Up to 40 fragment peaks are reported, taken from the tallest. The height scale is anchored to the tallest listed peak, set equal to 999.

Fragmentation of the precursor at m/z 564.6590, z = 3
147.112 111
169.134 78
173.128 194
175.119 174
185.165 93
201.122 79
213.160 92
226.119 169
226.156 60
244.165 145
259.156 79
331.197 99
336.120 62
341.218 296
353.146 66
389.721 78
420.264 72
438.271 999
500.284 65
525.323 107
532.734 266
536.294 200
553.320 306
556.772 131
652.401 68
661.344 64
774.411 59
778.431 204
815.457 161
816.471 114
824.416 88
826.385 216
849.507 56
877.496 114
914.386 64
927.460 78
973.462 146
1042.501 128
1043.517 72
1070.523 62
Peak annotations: y1 = 147.112, PQ internal = 226.119, y2-H2O = 226.156, y2 = 244.165, y3 = 341.218, b7++ = 389.721, y4 = 438.271, a5 = 525.323, b5-NH3 = 536.294, b5 = 553.320, y6 = 652.401, b7 = 778.431, y7 = 815.457, a8 = 849.507, b8 = 877.496
Best match: [Carbamyl]-GRPKAPQVYTIPPPK
Confidence: possible
Lower-ranked matches: GRPK[Carbamyl]APQVYTIPPPK (unlikely)

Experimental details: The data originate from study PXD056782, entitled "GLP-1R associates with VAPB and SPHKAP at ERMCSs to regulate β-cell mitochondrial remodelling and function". The sample was sourced from Rattus norvegicus. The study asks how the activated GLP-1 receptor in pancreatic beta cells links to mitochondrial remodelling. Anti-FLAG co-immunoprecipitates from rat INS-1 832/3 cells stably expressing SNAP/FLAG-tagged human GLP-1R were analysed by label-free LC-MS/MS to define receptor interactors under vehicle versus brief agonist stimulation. Conditions of this sample: material: beta cell line (insulinoma cells); extract: anti-FLAG co-immunoprecipitate, on-bead tryptic digest. The protein sample was treated with trypsin for digestion. Mass spectrometer Q Exactive, fragmentation HCD.